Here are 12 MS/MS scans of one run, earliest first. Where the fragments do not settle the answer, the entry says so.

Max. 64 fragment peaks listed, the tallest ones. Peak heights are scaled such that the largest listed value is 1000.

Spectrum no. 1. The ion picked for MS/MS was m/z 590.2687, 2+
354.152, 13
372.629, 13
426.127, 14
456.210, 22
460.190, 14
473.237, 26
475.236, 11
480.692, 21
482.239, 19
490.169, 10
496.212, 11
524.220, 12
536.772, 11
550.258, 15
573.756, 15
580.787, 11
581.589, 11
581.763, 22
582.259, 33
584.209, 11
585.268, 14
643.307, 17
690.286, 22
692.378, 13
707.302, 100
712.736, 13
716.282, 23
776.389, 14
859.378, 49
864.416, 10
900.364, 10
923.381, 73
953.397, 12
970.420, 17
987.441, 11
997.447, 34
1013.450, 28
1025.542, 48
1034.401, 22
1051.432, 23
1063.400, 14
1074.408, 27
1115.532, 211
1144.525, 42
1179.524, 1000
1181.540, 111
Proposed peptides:
1) KQSEPNSM(ox)DK (90%)
Formula: C46H78N14O20S; Monoisotopic mass: 1178.5238 Da; Cleavages seen: 4 of 9; Source protein: Sodium-driven chloride bicarbonate exchanger (Slc4a10, Q5DTL9); Neutral mass: 1178.523 Da; Residues the ladder does not order: S3-E4, P5-N6, S7-K10
Labelled peaks: 496.212 [y4+] | 707.302 [y6+] | 354.152 [y6++] | 923.381 [y8+] | 1051.432 [y9+] | 473.237 [b4+] | 643.307 [y6-CH4SO+] | 690.286 [y6-NH3+] | 859.378 [y8-CH4SO+] | 987.441 [y9-CH4SO+] | 1034.401 [y9-NH3+] | 456.210 [b4-NH3+] | 581.763 [prec-NH3++]

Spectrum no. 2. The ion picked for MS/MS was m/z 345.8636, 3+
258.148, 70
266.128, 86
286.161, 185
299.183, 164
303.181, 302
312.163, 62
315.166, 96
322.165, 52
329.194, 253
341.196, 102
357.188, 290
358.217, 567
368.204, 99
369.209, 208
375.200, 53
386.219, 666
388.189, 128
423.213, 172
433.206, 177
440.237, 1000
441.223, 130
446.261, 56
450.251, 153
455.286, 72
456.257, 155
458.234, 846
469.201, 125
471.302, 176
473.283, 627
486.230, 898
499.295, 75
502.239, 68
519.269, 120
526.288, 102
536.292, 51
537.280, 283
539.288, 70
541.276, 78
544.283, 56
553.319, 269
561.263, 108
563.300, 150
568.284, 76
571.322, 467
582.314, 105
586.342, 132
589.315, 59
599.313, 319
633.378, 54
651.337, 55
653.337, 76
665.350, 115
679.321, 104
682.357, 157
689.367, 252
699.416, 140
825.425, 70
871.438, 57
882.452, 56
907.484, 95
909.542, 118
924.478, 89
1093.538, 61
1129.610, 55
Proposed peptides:
1) RAASLSM(ox)RK (99%)
Formula: C41H78N16O13S; Monoisotopic mass: 1034.5655 Da; Cleavages seen: 5 of 8; Source protein: BCL2/adenovirus E1B 19 kDa protein-interacting protein 3-like (Bnip3l, Q9Z2F7); Neutral mass: 1034.569 Da; Residues the ladder does not order: M7-K9
Labelled peaks: 450.251 [y3+] | 537.280 [y4+] | 369.209 [y6++] | 440.237 [y8++] | 299.183 [b3+] | 386.219 [b4+] | 499.295 [b5+] | 586.342 [b6+] | 473.283 [y4-CH4SO+] | 519.269 [y4-H2O+] | 368.204 [b4-H2O+] | 471.302 [a5+]

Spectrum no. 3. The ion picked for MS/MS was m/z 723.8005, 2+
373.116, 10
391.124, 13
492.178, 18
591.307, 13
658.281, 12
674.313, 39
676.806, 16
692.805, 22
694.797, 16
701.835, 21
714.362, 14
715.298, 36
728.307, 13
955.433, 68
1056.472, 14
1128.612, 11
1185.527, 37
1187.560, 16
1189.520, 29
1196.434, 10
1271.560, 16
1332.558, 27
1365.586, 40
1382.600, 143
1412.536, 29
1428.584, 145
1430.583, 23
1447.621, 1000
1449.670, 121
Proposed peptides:
1) NM(ox)ETFC(cam)EESRK (90%)
Formula: C57H91N17O23S2; Monoisotopic mass: 1445.5915 Da; Cleavages seen: 4 of 10; Source protein: Leucine--tRNA ligase, cytoplasmic (Lars1, Q8BMJ2); Neutral mass: 1445.586 Da; Residues the ladder does not order: F5-K11
Labelled peaks: 955.433 [y7+] | 1056.472 [y8+] | 1185.527 [y9+] | 1332.558 [y10+] | 391.124 [b3+] | 492.178 [b4+] | 658.281 [y10-NH3++] | 373.116 [b3-H2O+] | 715.298 [prec-NH3++]

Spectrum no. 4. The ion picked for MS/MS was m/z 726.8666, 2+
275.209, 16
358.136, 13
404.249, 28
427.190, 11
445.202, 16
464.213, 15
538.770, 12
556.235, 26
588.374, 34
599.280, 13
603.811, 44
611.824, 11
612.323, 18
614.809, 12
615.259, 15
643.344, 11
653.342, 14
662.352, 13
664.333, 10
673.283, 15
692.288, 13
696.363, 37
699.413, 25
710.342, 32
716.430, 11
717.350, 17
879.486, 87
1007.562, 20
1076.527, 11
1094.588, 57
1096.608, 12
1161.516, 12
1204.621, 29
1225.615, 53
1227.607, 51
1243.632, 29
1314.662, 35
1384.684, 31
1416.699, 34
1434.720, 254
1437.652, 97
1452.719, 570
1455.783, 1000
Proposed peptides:
1) ETQSQYQALEKK (90%)
Formula: C62H101N17O23; Monoisotopic mass: 1451.7256 Da; Cleavages seen: 9 of 11; Source protein: Neurabin-1 (Ppp1r9a, H3BJD6); Neutral mass: 1451.719 Da; Residues the ladder does not order: A8-L9
Labelled peaks: 275.209 [y2+] | 404.249 [y3+] | 588.374 [y5+] | 716.430 [y6+] | 879.486 [y7+] | 1007.562 [y8+] | 1094.588 [y9+] | 611.824 [y10++] | 662.352 [y11++] | 699.413 [y6-NH3+] | 1204.621 [y10-H2O+] | 653.342 [y11-H2O++] | 556.235 [b5-H2O+] | 1161.516 [b10-NH3+]

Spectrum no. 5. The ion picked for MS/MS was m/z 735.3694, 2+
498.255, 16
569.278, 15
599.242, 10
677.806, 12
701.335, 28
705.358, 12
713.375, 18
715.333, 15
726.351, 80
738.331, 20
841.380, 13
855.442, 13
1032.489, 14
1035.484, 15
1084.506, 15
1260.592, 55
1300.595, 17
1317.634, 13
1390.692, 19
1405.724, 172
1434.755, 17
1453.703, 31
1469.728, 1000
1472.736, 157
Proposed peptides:
1) KAVSPENM(ox)VTYSK (60%)
2) other (40%)
Neutral mass: 1468.724 Da
Labelled peaks: 498.255 [y4+] | 1084.506 [y9+] | 841.380 [y7-NH3+] | 726.351 [prec-H2O++] | 1469.728 [prec+]

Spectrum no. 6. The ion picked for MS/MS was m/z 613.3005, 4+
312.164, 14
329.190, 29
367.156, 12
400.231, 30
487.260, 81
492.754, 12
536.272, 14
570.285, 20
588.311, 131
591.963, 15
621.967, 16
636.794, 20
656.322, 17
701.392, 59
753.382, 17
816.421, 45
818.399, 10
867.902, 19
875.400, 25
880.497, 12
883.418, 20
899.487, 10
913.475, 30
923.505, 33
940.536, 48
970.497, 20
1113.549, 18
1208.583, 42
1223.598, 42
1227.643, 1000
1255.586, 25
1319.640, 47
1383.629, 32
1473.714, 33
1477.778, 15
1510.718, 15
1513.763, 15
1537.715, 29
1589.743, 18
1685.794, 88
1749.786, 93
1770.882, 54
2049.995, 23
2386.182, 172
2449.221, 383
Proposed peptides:
1) GDM(ox)EDRRPPGQKPGPDLTSAPGR (90%)
Formula: C100H164N34O36S; Monoisotopic mass: 2449.1768 Da; Cleavages seen: 11 of 22; Source protein: Rabphilin-3A (Rph3a, P47708); Neutral mass: 2449.173 Da; Residues the ladder does not order: G1-D2, M3-P8, P9-K12, P21-R23
Labelled peaks: 329.190 [y3+] | 400.231 [y4+] | 487.260 [y5+] | 588.311 [y6+] | 701.392 [y7+] | 816.421 [y8+] | 913.475 [y9+] | 970.497 [y10+] | 1477.778 [y15+] | 570.285 [y21++++] | 1383.629 [b12+] | 1537.715 [b14+] | 1749.786 [b16+] | 875.400 [b16++] | 312.164 [y3-NH3+] | 1319.640 [b12-CH4SO+] | 1473.714 [b14-CH4SO+] | 1685.794 [b16-CH4SO+]

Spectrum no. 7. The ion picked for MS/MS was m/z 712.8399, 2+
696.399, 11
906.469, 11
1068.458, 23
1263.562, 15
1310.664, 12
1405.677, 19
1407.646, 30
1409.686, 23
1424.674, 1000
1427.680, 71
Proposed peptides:
1) LSRPLEC(cam)SC(cam)FR (60%)
2) other (40%)
Neutral mass: 1423.665 Da
Labelled peaks: 1068.458 [y8+] | 696.399 [b6+] | 1424.674 [prec+]

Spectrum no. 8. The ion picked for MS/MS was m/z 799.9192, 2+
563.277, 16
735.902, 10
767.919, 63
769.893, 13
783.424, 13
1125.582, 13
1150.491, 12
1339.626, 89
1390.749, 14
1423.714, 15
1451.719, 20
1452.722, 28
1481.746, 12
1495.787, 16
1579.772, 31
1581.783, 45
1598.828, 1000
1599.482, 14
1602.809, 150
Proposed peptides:
1) M(ox)RGHQLLSADVDIK (60%)
2) other (40%)
Neutral mass: 1597.824 Da
Labelled peaks: 563.277 [b10++] | 1339.626 [b12+] | 1452.722 [b13+] | 767.919 [prec-CH4SO++] | 1598.828 [prec+]

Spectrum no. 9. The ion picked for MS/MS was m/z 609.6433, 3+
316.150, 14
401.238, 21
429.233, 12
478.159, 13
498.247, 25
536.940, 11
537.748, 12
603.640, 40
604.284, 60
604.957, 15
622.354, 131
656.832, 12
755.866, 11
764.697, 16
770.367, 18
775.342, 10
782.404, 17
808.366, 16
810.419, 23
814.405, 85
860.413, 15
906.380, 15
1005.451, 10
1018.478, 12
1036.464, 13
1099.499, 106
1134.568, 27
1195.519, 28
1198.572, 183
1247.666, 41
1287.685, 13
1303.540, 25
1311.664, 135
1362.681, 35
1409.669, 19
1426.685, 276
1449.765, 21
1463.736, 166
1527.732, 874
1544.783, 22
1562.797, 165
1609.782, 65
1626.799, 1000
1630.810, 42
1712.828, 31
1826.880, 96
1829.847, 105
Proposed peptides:
1) SIVTDLVSQM(ox)DPHGRR (90%)
Formula: C75H127N25O26S; Monoisotopic mass: 1825.9105 Da; Cleavages seen: 7 of 15; Neutral mass: 1825.908 Da; Residues the ladder does not order: S1-I2, S8-D11, P12-R16
Labelled peaks: 622.354 [y5+] | 1099.499 [y9+] | 1198.572 [y10+] | 1311.664 [y11+] | 1426.685 [y12+] | 1527.732 [y13+] | 1626.799 [y14+] | 401.238 [b4+] | 1134.568 [y10-CH4SO+] | 1247.666 [y11-CH4SO+] | 1362.681 [y12-CH4SO+] | 1409.669 [y12-NH3+] | 1463.736 [y13-CH4SO+] | 1562.797 [y14-CH4SO+] | 1609.782 [y14-NH3+] | 603.640 [prec-H2O+++] | 316.150 [int VTD] | 429.233 [int IVTD] | 478.159 [int SQM(ox)D]

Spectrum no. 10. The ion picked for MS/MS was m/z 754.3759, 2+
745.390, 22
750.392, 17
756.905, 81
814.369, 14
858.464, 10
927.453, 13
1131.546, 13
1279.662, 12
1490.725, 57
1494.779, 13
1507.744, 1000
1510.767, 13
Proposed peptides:
1) FQRPNDFSPPFR (60%)
2) other (40%)
Neutral mass: 1506.737 Da
Labelled peaks: 750.392 [y6+] | 1507.744 [prec+]

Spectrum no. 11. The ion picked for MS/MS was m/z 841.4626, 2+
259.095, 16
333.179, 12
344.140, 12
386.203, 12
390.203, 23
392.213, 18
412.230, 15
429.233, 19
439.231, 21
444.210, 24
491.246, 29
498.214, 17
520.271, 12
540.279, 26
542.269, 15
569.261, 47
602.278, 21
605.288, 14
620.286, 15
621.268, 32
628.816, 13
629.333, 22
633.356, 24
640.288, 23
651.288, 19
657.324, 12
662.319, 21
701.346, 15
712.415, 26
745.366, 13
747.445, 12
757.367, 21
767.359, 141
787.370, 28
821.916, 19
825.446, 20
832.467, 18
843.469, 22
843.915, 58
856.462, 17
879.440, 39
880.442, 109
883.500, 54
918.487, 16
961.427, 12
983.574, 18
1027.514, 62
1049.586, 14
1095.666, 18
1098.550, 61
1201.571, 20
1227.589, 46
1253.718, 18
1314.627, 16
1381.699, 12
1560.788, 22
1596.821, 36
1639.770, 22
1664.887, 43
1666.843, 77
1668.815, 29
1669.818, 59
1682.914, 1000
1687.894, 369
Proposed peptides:
1) EEVASALVHILQSTGK (90%)
Formula: C73H124N20O25; Monoisotopic mass: 1680.9046 Da; Cleavages seen: 6 of 15; Source protein: Ras/Rap GTPase-activating protein SynGAP (Syngap1, F6SEU4); Neutral mass: 1680.911 Da; Residues the ladder does not order: V3-A4, S5-V8, H9-I10, S13-K16
Labelled peaks: 392.213 [y4+] | 520.271 [y5+] | 633.356 [y6+] | 883.500 [y8+] | 1253.718 [y12+] | 712.415 [y14++] | 259.095 [b2+] | 498.214 [b5-H2O+] | 569.261 [b6-H2O+]

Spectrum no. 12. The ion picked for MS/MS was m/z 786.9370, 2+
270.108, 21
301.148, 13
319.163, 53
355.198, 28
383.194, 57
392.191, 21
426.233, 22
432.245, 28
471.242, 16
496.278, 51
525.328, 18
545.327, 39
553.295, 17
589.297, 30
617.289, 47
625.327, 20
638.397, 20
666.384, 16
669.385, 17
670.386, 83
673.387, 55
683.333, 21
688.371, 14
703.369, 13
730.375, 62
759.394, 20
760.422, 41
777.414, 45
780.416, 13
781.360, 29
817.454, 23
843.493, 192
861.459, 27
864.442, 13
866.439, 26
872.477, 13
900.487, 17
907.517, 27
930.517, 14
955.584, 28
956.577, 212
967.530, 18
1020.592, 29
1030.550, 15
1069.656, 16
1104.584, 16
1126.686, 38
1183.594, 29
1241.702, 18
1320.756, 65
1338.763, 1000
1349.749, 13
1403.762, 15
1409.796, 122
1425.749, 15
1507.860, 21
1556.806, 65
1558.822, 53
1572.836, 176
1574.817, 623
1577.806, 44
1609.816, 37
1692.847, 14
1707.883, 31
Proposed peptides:
1) (ac)-AFQDLIIQIGSLGR (60%)
2) other (40%)
Neutral mass: 1571.859 Da
Labelled peaks: 432.245 [y4+] | 843.493 [y8+] | 956.577 [y9+] | 1069.656 [y10+] | 617.289 [b5+] | 730.375 [b6+]

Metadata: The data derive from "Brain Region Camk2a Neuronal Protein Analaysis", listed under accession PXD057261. Source species: Mus musculus. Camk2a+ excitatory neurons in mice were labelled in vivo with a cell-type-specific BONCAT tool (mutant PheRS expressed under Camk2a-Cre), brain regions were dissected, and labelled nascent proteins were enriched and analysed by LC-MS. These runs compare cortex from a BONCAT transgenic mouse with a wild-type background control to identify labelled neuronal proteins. Brain tissue sonicated in urea/SDS lysis buffer, lipid and nucleic acid removal, pre-clearing, enrichment of azide-labelled proteins on DBCO agarose beads, digestion, desalting; nanoElute C18 25 cm, 32 min gradient, timsTOF Pro DDA-PASEF. Conditions of this sample: extract: BONCAT-labelled protein enrichment (DBCO beads). The enzyme used for digestion was trypsin. Recorded on timsTOF Pro.